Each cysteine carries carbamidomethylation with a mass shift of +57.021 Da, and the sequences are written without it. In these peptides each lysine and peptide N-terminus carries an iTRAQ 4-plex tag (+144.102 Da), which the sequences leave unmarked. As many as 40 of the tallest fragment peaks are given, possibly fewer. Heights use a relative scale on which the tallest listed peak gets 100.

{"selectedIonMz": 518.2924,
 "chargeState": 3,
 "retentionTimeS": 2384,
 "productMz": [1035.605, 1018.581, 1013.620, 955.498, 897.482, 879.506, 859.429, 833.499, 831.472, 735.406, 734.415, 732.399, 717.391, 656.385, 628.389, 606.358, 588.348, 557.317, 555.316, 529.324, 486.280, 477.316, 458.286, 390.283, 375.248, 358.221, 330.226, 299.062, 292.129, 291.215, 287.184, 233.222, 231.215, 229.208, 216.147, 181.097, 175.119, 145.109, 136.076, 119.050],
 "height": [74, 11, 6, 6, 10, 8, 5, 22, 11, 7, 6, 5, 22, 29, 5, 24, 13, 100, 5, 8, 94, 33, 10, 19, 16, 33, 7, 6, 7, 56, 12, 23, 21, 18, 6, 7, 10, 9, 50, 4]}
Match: AAAQAVYQESVK (99%)
PTMs: only the fixed ones | Mass error: +3.4 ppm | Share of listed intensity explained: 68% | Cleavages seen: 11 of 11 | Protein match: Small ribosomal subunit protein bS20 (rpsT, Q5F6Q6) | Position in protein: 45-56 | Measured neutral mass: 1551.855 Da
Explained peaks:
immonium Y 136.08
tag ion 145.11
b1 216.15
b2 287.18
y1 291.22
internal YQ 292.13
a3 330.23
b3 358.22
y2 390.28
a4 458.29
y3 477.32
b4 486.28
a5 529.32
b5 557.32
y4-18 588.35
y4 606.36
a6 628.39
b6 656.39
y5-17 717.39
y5 734.42
y6 897.48

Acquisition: This one is from Neisseria gonorrhoeae. Conditions of this sample: material: cells; medium: GC agar; time: 20 h growth; extract: whole-cell lysate, tryptic peptides; itraq channels: reference strain ATCC 49226 (114) and three cephalosporin-resistant clinical isolates (115, 116, 117). Protease used: trypsin. The mass spectrometer was Q Exactive.